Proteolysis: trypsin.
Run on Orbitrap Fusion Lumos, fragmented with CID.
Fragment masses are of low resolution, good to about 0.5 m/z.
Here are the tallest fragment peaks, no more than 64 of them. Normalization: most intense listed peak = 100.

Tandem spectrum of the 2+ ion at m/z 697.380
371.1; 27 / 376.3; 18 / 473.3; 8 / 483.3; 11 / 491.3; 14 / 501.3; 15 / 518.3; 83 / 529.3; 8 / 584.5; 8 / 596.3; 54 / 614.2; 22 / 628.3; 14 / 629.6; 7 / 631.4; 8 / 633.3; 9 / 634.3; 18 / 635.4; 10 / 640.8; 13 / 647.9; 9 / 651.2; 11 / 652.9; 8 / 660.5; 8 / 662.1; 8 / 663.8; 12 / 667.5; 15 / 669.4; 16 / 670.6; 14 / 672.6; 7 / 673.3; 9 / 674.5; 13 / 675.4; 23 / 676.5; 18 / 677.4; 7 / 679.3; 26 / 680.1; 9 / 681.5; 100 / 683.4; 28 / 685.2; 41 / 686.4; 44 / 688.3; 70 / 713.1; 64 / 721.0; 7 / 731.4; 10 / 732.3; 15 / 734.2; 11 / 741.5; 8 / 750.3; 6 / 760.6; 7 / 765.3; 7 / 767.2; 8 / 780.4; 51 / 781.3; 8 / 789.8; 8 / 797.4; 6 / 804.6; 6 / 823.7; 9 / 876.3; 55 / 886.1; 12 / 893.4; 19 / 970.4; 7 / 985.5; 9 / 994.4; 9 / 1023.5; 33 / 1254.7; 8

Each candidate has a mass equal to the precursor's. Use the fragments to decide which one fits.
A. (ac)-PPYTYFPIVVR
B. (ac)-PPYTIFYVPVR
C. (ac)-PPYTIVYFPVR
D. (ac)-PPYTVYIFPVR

(ac)-PPYTIVYFPVR, listed as C.

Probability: 99%
Fragment ions: {"y3": 371.1, "a4": 473.3, "b4-H2O": 483.3, "b4 or y4-NH3": 501.3, "y4": 518.3, "b5-H2O": 596.3, "b5": 614.2, "y5": 681.5, "precursor-H2O 2+": 688.3, "b6": 713.1, "y6": 780.4, "y6 isotope": 781.3, "b7": 876.3, "y7": 893.4, "y8": 994.4, "b8": 1023.5, "y10": 1254.7}